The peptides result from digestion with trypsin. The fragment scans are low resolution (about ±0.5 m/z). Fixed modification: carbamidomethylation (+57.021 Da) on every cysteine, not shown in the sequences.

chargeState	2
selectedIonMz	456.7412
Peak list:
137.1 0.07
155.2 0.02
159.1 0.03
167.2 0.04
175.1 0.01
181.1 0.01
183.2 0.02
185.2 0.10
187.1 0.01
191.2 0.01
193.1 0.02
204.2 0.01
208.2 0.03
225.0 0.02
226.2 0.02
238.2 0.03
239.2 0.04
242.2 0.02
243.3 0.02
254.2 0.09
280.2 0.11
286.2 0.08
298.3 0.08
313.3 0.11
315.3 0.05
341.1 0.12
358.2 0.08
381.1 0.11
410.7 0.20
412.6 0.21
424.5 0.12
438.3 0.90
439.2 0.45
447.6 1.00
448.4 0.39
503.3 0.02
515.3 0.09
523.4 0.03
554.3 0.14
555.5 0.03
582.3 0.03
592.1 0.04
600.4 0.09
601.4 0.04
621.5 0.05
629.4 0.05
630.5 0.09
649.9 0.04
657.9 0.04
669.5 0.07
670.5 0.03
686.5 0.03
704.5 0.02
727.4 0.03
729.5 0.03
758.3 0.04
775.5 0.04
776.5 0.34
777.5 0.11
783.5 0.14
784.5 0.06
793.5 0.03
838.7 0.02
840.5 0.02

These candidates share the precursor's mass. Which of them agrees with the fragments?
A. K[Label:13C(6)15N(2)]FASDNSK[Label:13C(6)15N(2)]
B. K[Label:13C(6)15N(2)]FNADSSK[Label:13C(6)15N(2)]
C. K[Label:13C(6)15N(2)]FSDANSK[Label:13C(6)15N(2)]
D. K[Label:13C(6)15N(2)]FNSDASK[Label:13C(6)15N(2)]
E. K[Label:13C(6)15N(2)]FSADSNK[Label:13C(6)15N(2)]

Pick D, K[Label:13C(6)15N(2)]FNSDASK[Label:13C(6)15N(2)].

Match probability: 0.99
Assigned peaks: y1 (155.2); y2 (242.2); y3 (313.3); y6++ (315.3); b3-NH3 (381.1); precursor-H2O++ (447.6); y5 (515.3); b5-H2O (582.3); b5 (600.4); b5 iso1 (601.4); y6 (629.4); y7 (776.5); y7 iso1 (777.5)